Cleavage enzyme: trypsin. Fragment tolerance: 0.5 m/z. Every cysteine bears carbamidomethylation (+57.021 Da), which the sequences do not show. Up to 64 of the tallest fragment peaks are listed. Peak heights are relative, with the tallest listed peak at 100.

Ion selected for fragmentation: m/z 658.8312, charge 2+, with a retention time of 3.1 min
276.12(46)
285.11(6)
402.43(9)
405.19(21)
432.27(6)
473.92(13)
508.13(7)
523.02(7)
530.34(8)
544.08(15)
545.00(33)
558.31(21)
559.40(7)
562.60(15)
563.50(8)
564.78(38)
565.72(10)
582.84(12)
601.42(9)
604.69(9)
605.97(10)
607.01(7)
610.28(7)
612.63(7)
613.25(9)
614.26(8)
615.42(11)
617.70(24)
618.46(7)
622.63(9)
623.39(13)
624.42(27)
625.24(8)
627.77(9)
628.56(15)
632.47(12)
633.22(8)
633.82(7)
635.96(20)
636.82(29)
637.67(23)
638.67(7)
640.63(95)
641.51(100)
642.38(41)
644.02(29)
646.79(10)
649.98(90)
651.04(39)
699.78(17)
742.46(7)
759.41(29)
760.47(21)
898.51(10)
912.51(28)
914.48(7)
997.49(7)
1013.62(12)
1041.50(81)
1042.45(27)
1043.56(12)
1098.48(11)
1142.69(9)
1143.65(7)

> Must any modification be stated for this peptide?
No, none to report.

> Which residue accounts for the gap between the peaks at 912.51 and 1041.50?
The peaks are 128.99 apart, matching glutamate (E) with residue mass 129.04.

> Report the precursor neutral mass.
The calculation (m/z − 1.00728) × 2 returns 1315.648 Da.

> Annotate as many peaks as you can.
y2: 276.12
y3: 405.19
y6: 759.41
y10++: 615.42
b5: 558.31
b8: 912.51
b9: 1041.50
b10: 1142.69
y6-NH3: 742.46
y8-NH3: 997.49
b3-H2O: 285.11
a5: 530.34
precursor-H2O++: 649.98
b5 isotope: 559.40
b9 isotope: 1042.45
b10 isotope: 1143.65

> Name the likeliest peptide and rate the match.
SNTVRPQEETR
Confidence: secure, 99%
Not ruled out: none found

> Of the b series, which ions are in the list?
b5, b8, b9 and b10.

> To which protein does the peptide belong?
DBF4-type zinc finger-containing protein 2 homolog (Zdbf2, Q5SS00), residues 324 to 334.

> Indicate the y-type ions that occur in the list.
y2, y3, y6 and y10.